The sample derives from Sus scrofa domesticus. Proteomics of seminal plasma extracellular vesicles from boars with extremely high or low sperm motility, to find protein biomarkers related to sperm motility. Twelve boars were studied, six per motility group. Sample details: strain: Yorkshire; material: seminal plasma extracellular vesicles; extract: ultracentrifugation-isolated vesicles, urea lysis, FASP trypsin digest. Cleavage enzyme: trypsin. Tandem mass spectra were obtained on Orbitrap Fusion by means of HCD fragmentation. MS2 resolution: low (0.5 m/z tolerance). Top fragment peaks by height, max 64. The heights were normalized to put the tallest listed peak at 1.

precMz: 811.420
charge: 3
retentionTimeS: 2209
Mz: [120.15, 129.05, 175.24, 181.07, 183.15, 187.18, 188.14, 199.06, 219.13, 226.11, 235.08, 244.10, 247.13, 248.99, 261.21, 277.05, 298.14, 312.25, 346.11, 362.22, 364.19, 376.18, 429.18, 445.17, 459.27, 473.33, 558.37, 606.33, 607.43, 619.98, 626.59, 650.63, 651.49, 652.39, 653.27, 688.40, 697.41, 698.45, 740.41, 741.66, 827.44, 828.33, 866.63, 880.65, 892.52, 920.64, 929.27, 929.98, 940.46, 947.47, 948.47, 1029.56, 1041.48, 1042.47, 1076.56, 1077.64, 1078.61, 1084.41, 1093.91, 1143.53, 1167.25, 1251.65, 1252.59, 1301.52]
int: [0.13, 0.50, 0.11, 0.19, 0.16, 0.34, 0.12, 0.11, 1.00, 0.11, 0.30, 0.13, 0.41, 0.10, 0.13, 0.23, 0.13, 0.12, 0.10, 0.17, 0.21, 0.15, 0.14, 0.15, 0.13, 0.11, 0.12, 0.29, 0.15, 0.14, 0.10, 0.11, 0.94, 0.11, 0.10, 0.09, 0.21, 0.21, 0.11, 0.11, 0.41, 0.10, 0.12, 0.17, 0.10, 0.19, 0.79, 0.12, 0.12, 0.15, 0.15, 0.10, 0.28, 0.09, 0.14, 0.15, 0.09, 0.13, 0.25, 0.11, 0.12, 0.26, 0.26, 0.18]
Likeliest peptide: VFESLPHENKPLTLSSYQTNK (confidence 0.99)
Elemental formula: C109H170N28O35
Monoisotopic mass: 2431.2383 Da
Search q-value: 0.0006
Precursor neutral mass: 2431.238 Da
Order taken from the database: S4-L5, H7-K10, P11-L12, Y17-Q18
Marked peaks:
a2	219.13
y16^2	929.27
y1-H2O	129.05
b2	247.13
y7	827.44
y9	1041.48
y11	1251.65
y11+i	1252.59
y3	362.22
y15^2	880.65
b3	376.18
b4-H2O	445.17
b19-H2O^2	1077.64
y16^3	619.98
immonium F	120.15
y2-NH3	244.10
y2	261.21
y8	940.46
b5-H2O	558.37
y20^2	1167.25
y6	740.41
b20^2	1143.53
y5	653.27
y7+i	828.33
y11^2	626.59
y9+i	1042.47